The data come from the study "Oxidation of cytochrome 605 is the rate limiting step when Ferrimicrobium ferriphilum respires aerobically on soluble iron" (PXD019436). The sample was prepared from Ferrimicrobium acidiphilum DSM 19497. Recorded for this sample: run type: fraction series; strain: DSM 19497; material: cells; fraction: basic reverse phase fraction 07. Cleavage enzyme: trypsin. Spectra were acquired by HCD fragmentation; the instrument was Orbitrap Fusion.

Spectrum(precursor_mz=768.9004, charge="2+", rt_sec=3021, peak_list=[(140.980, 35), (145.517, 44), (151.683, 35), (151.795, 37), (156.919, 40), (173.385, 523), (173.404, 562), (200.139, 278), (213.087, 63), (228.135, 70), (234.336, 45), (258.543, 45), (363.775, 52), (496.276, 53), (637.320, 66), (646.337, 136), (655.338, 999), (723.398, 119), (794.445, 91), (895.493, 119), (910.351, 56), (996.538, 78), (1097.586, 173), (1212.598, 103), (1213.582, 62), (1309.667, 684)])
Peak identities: none
Suggested sequence: unidentified
Observed mass: 1535.786 Da